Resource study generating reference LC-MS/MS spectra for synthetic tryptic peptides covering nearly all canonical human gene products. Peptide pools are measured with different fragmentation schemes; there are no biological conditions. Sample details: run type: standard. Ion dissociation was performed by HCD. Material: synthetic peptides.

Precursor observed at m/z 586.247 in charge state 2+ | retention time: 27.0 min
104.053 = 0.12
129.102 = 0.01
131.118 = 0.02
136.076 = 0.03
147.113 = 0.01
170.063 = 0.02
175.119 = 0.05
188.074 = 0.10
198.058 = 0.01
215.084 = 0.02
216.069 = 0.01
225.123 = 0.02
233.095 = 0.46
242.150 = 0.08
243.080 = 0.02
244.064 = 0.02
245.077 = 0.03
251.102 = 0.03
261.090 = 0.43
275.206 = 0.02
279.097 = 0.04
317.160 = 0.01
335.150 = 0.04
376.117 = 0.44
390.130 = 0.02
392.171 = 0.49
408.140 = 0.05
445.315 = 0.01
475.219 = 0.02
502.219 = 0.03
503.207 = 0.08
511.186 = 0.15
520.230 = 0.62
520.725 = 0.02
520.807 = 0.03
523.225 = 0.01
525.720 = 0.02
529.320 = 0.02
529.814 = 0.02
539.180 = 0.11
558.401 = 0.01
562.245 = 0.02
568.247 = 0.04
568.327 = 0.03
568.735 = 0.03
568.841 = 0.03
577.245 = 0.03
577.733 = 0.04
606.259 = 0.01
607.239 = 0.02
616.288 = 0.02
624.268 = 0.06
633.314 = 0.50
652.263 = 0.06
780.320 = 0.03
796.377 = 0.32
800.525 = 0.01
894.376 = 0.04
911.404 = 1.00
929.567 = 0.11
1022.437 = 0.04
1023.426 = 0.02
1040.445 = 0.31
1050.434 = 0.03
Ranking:
1. MEDYLQGC(cam)R 0.99
Calculated monoisotopic mass: 1170.4798 Da; Share of listed intensity explained: 88%; Order not shown by the fragments: none
Peaks accounted for:
104.053 = 0.12 (imm M)
129.102 = 0.01 (?)
131.118 = 0.02 (?)
136.076 = 0.03 (imm Y)
147.113 = 0.01 (?)
170.063 = 0.02 (?)
175.119 = 0.05 (y1)
188.074 = 0.10 (?)
198.058 = 0.01 (?)
215.084 = 0.02 (?)
216.069 = 0.01 (?)
225.123 = 0.02 (?)
233.095 = 0.46 (a2)
242.150 = 0.08 (LQ internal)
243.080 = 0.02 (b2-H2O)
244.064 = 0.02 (?)
245.077 = 0.03 (ED internal)
251.102 = 0.03 (DY-CO internal)
261.090 = 0.43 (b2)
275.206 = 0.02 (?)
279.097 = 0.04 (DY internal)
317.160 = 0.01 (y5^2)
335.150 = 0.04 (y2)
376.117 = 0.44 (b3)
390.130 = 0.02 (EDY-H2O internal)
392.171 = 0.49 (y3)
408.140 = 0.05 (EDY internal)
445.315 = 0.01 (?)
475.219 = 0.02 (?)
502.219 = 0.03 (y4-H2O)
503.207 = 0.08 (y4-NH3)
511.186 = 0.15 (a4)
520.230 = 0.62 (y4)
520.725 = 0.02 (y8^2)
520.807 = 0.03 (?)
523.225 = 0.01 (?)
525.720 = 0.02 (?)
529.320 = 0.02 (?)
529.814 = 0.02 (?)
539.180 = 0.11 (b4)
558.401 = 0.01 (?)
562.245 = 0.02 (?)
568.247 = 0.04 (?)
568.327 = 0.03 (?)
568.735 = 0.03 (?)
568.841 = 0.03 (?)
577.245 = 0.03 (prec-H2O^2)
577.733 = 0.04 (prec-NH3^2)
606.259 = 0.01 (?)
607.239 = 0.02 (?)
616.288 = 0.02 (y5-NH3)
624.268 = 0.06 (a5)
633.314 = 0.50 (y5)
652.263 = 0.06 (b5)
780.320 = 0.03 (b6)
796.377 = 0.32 (y6)
800.525 = 0.01 (?)
894.376 = 0.04 (y7-NH3)
911.404 = 1.00 (y7)
929.567 = 0.11 (?)
1022.437 = 0.04 (y8-H2O)
1023.426 = 0.02 (y8-NH3)
1040.445 = 0.31 (y8)
1050.434 = 0.03 (?)